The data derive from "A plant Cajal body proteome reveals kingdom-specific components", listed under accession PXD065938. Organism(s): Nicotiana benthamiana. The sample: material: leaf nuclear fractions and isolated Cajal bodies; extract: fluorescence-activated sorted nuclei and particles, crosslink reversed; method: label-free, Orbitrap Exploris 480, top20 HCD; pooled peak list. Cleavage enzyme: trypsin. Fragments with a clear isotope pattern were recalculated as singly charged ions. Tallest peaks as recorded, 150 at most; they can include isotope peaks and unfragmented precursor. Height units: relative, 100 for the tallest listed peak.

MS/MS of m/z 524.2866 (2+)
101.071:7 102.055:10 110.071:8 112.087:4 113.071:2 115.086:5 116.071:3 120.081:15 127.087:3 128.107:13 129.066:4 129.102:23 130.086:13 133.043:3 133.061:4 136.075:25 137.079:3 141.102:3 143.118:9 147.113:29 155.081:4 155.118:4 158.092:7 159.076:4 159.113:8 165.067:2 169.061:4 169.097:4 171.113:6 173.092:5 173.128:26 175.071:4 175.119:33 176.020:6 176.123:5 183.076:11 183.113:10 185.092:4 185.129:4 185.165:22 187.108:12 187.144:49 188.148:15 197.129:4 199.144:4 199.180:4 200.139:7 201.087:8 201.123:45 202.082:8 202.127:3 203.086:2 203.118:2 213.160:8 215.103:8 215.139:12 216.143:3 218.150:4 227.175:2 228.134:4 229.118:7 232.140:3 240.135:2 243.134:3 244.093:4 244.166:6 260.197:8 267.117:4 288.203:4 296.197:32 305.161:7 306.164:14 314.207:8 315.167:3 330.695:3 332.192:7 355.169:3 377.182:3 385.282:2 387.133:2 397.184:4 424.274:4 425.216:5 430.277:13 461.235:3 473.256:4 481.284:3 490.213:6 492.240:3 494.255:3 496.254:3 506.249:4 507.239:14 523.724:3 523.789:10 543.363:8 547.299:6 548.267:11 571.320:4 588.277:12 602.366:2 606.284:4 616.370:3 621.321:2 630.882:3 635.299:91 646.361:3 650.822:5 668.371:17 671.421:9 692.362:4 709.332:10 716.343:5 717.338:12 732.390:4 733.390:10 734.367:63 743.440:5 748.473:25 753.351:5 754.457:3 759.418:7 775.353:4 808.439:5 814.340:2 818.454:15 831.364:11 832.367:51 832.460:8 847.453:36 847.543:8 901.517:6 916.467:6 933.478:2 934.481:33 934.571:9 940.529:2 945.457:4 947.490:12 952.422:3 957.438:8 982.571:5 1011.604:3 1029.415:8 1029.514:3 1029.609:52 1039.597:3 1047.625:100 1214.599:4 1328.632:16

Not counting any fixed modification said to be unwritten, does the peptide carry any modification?
The answer is no.

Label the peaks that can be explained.
147.113 y1, 218.150 y2, 332.192 y3, 461.235 y4, 548.267 y5, 635.299 y6, 734.367 y7, 847.453 y8, 934.481 y9, 201.123 b2, 314.207 b3, 129.102 y1-18, 130.086 y1-17, 200.139 y2-18, 315.167 y3-17, 717.338 y7-17, 916.467 y9-18, 183.113 b2-18, 296.197 b3-18, 173.128 a2, 102.055 E immonium, 202.127 b2 isotope

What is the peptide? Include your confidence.
LSLVSSENAK
Conf.: 0.99
Other possibilities: -

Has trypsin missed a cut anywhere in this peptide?
No.

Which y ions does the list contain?
y1, y2, y3, y4, y5, y6, y7, y8 and y9.

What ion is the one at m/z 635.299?
At m/z 635.299: y6, corresponding to the last 6 residues (SSENAK), charge 1+.